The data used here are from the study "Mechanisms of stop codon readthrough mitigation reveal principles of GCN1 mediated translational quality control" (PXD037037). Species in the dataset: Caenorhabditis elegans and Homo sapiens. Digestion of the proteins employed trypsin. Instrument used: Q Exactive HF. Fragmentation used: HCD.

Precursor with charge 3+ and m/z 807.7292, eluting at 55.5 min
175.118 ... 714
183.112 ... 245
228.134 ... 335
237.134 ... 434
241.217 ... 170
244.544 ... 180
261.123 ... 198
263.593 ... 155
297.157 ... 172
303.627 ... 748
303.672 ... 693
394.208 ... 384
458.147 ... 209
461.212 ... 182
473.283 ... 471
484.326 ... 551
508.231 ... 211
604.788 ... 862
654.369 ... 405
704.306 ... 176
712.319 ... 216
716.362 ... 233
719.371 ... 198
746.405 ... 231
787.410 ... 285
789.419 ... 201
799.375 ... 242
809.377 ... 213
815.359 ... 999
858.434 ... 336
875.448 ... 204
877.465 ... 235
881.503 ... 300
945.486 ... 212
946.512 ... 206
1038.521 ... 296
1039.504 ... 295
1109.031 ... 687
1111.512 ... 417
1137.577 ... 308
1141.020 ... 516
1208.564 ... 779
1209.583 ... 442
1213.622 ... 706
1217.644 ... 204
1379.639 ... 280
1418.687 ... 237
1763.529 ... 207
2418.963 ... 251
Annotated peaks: 175.118 is y1 +R; 461.212 is y5; 815.359 is y9; 1111.512 is y12 +PAQ; 1208.564 is y13 +P; 604.788 is y13^2; 1418.687 is y15 +PL; 712.319 is b8; 809.377 is b9 +P; 1213.622 is b13; 875.448 is y19-17^2; 297.157 is PAQ internal; 394.208 is PPAQ internal
Candidate peptides:
  GPK(cm)GEGAGPPPPLPPAQPGAEGGGDR (0.35)
  none of these (0.65)